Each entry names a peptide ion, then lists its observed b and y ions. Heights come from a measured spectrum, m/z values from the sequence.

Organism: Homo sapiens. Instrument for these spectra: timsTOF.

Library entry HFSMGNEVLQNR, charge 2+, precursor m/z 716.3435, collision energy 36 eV
285.135 100 b2
417.220 52 y3
503.207 71 b4
530.305 15 y4
560.229 52 b5
629.373 25 y5
674.271 35 b6
758.416 42 y6
803.314 18 b7
872.458 26 y7
902.383 21 b8
929.480 38 y8
1015.467 21 b9
1060.520 42 y9
1147.552 42 y10
1294.621 42 y11

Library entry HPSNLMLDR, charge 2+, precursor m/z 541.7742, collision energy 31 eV
235.119 68 b2
403.230 42 y3
534.270 48 y4
549.278 48 b5
647.354 25 y5
680.318 46 b6
761.397 18 y6
848.429 43 y7
908.429 45 b8
945.482 100 y8

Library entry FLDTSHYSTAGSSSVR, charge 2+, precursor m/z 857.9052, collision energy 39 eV
376.187 100 b3
477.234 97 b4
663.342 77 y7
701.325 61 b6
764.390 33 y8
851.422 59 y9
864.389 95 b7
1014.485 76 y10
1151.544 56 y11
1238.576 75 y12
1339.624 51 y13
1454.651 64 y14

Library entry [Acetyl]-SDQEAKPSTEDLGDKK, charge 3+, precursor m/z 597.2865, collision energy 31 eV
245.077 28 b2
275.208 33 y2
373.135 49 b3
390.235 18 y3
402.709 46 y7 2+
447.256 35 y4
453.232 16 y8 2+
496.748 22 y9 2+
502.178 29 b4
545.275 86 y10 2+
560.340 21 y5
573.215 43 b5
609.322 65 y11 2+
644.841 100 y12 2+
675.367 75 y6
701.310 18 b6
709.362 94 y13 2+
773.391 88 y14 2+
798.363 16 b7
804.410 34 y7
822.373 14 b15 2+
830.905 12 y15 2+
885.395 22 b8
905.457 15 y8
986.443 27 b9
992.490 19 y9
1089.542 77 y10
1217.637 18 y11
1230.512 18 b11

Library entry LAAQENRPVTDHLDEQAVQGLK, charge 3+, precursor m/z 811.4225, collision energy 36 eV
317.218 49 y3
513.267 54 b5
598.307 44 b11 2+
619.330 14 y11 2+
666.836 70 b12 2+
723.378 61 b13 2+
727.368 61 y13 2+
743.441 35 y7
825.428 53 y15 2+
872.484 22 y8
903.479 54 y16 2+
909.442 34 b16 2+
960.500 50 y17 2+
979.532 21 b9
987.511 50 y9
994.495 37 b18 2+
1087.035 100 b20 2+
1089.051 36 y19 2+
1100.595 23 y10
1124.569 49 y20 2+

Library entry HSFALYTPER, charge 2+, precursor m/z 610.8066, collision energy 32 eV
225.098 100 b2
372.167 62 b3
401.214 33 y3
443.204 25 b4
502.262 21 y4
556.288 40 b5
665.325 46 y5
778.409 24 y6
820.399 16 b7
849.446 29 y7
996.515 32 y8
1083.547 14 y9

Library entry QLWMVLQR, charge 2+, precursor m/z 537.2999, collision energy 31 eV
303.178 18 y2
416.262 26 y3
428.229 16 b3
515.330 69 y4
559.270 18 b4
646.370 88 y5
658.338 14 b5
832.450 100 y6
945.534 17 y7

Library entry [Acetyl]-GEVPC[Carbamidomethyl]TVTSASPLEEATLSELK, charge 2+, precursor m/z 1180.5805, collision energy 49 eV
328.150 79 b3
476.271 100 y4
589.356 50 y5
686.281 58 b6
690.403 92 y6
785.350 73 b7
1019.526 49 y9
1044.467 45 b10
1229.662 56 y11

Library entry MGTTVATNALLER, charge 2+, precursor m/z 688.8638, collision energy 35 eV
290.117 92 b3
304.162 98 y2
417.246 62 y3
490.233 72 b5
530.330 100 y4
561.270 31 b6
601.367 73 y5
715.410 46 y6
816.457 37 y7
847.398 60 b9
887.495 96 y8
986.563 31 y9
1087.611 46 y10

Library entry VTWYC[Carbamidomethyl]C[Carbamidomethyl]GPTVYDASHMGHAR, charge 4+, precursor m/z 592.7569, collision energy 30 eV
383.215 37 y3
387.203 28 b3
433.706 73 y8 2+
440.236 36 y4
491.220 85 y9 2+
550.266 27 b4
571.277 63 y5
572.751 71 y10 2+
622.285 92 y11 2+
672.809 100 y12 2+
708.336 21 y6
710.297 28 b5
721.336 29 y13 2+
749.846 50 y14 2+
795.368 21 y7
829.862 41 y15 2+
866.405 21 y8
870.327 17 b6
899.372 33 b15 2+
909.877 47 y16 2+
927.349 26 b7
981.432 17 y9
991.409 42 y17 2+
993.403 34 b17 2+
1144.495 23 y10
1344.611 22 y12